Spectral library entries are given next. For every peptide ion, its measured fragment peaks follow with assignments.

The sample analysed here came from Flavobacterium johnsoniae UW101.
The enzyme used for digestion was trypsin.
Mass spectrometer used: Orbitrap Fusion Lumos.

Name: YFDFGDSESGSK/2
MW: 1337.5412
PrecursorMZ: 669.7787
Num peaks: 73
120.08 35 immonium F
122.46 5
129.10 11 y1-H2O
136.08 100 immonium Y
147.06 8
147.11 9 y1
153.47 6
153.77 6
158.36 6
159.08 7
161.09 9
169.12 7
169.22 6
169.75 5
171.08 6
173.07 9
175.09 13
175.12 12
176.02 5
176.36 6
178.22 11
183.02 6
183.05 6
185.09 8
185.16 7
185.93 6
189.09 14
191.08 11
201.07 7
201.12 11
203.88 6
208.45 6
217.13 7
225.10 8
227.03 6
234.14 8 y2
235.11 10 FD-CO internal
263.10 11 FD internal
279.18 8
283.14 92 a2
286.16 12
295.74 6
297.12 8
311.14 18 b2
314.15 13
378.20 21 y4
389.15 8
414.58 7
417.25 12
426.17 23 b3
473.24 8
507.24 9 y5
532.27 10
589.77 7
594.27 30 y6
664.32 10
709.30 16 y7
718.34 55
748.31 9 y8-H2O
763.69 7
766.32 49 y8
777.41 10
805.41 26
817.41 52
829.42 8
885.48 9
903.42 8
913.39 35 y9
930.49 26
941.48 11
1028.42 57 y10
1049.52 8
1175.48 13 y11
ID confidence: almost certain

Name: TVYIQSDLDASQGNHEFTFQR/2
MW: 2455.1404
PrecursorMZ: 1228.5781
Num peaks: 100
173.13 28 a2
175.12 15 y1
198.09 3 QS-H2O internal
201.12 61 b2
216.10 5 QS internal
242.15 9 IQ internal
249.16 29 YI-CO internal
263.14 3 VY internal
277.15 18 YI internal
286.15 3 y2-NH3
294.18 4
303.18 12 y2
313.11 3 QSD-H2O internal
319.17 14
329.18 3 IQS internal
331.13 9 QSD internal
346.18 5 b3-H2O
364.19 100 b3
399.19 4
405.21 13 YIQ internal
426.20 3
427.18 4
431.18 3 SDLD internal
433.22 3 y3-NH3
444.21 7 IQSD internal
449.28 10 a4
450.25 18 y3
459.26 3 b4-H2O
477.27 15 b4
492.25 3 YIQS internal
541.23 5
542.21 5
551.29 26 y4
559.24 6
587.32 3 b5-H2O
589.26 3
605.33 5 b5
607.27 6
630.27 3
672.32 3
676.32 3
698.36 40 y5
711.33 8 y12^2
768.85 3 y13^2
789.38 3 b7-H2O
807.39 6 b7
809.39 4 y6-H2O
817.38 4
825.39 8 y14^2
827.41 32 y6
835.38 4
882.90 3 y15^2
917.91 3 y16-NH3^2
926.42 9 y16^2
947.44 3 y7-NH3
964.46 29 y7
972.93 3
973.42 6
981.44 5 y17-H2O^2
981.94 10 y17-NH3^2
990.45 7 y17^2
1029.97 3
1038.48 3 y18-NH3^2
1044.45 5
1046.99 6 y18^2
1047.49 9 y18^2 M+1
1061.48 5 y8-NH3
1078.51 14 y8
1118.51 6 y9-NH3
1128.52 9 y19^2
1135.53 62 y9
1219.57 5 precursor-H2O^2
1220.07 9 precursor-NH3^2
1245.57 4 y10-H2O
1246.56 12 y10-NH3
1263.59 27 y10
1332.61 4 y11-H2O
1333.60 7 y11-NH3
1350.62 52 y11
1403.64 4 y12-H2O
1404.63 11 y12-NH3
1421.66 73 y12
1518.67 4 y13-H2O
1519.66 9 y13-NH3
1536.68 46 y13
1585.74 3
1629.74 3 b15
1632.74 7 y14-NH3
1649.77 26 y14
1747.77 5 y15-NH3
1758.78 3 b16
1759.79 3 b16 M+1
1764.79 18 y15
1833.82 4 y16-H2O
1834.81 9 y16-NH3
1851.82 39 y16
1945.85 3
1961.88 6 y17-H2O
1962.86 14 y17-NH3
1979.88 15 y17
ID confidence: almost certain